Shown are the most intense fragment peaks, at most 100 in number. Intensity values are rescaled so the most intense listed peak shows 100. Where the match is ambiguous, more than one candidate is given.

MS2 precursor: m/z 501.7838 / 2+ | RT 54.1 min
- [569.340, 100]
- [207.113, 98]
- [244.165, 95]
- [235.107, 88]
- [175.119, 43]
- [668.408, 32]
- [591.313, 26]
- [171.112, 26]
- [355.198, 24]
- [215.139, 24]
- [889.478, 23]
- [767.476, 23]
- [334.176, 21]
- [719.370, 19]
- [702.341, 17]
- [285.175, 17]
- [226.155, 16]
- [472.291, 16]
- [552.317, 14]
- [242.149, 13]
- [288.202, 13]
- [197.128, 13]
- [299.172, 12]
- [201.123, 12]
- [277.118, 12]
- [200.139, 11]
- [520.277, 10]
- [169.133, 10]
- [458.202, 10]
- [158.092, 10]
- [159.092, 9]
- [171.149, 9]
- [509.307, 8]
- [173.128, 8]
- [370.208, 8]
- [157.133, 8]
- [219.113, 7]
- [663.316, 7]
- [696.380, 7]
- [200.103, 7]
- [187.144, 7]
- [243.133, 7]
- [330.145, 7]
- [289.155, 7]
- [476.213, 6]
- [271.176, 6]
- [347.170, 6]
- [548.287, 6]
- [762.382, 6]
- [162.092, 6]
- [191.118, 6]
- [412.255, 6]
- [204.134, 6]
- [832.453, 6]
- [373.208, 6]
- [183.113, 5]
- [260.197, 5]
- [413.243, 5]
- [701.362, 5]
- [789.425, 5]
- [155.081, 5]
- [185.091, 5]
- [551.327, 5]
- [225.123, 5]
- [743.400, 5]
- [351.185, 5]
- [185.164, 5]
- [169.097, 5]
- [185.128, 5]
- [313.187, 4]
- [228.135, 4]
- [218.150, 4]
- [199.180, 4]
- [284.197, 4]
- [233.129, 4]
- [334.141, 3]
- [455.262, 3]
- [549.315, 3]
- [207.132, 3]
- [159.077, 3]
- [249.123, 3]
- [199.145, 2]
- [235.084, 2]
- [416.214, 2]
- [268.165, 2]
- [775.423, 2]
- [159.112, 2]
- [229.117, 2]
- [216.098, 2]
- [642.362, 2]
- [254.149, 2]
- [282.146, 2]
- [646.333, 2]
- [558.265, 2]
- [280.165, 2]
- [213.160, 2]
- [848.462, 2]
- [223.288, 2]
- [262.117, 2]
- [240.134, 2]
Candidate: LGIQAFQ(+0.98)PK, probability 98%
Elemental formula: C47H75N11O13; Matched intensity: 27%; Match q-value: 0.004; Order not shown by the fragments: P8-K9
Peak identities: 244.17 (y2) | 591.31 (y5) | 171.11 (b2) | 355.20 (y3-H2O) | 889.48 (y8) | 719.37 (y6) | 702.34 (y6-NH3) | 226.16 (y2-H2O) | 299.17 (int(GIQ)) | 520.28 (y4) | 370.21 (int(GIQA)) | 476.21 (int(QAFQ(+0.98))) | 347.17 (int(QAF)) | 412.26 (b4) | 832.45 (y7) | 373.21 (y3) | 313.19 (int(IQA)) | 284.20 (b3)

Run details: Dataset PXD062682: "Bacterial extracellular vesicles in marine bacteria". Conditions of this sample: organism: marine metagenome; setting: surface seawater, about 6 m depth, South Pacific Ocean. Digested with trypsin. MS/MS on Q Exactive HF, fragmentation by HCD.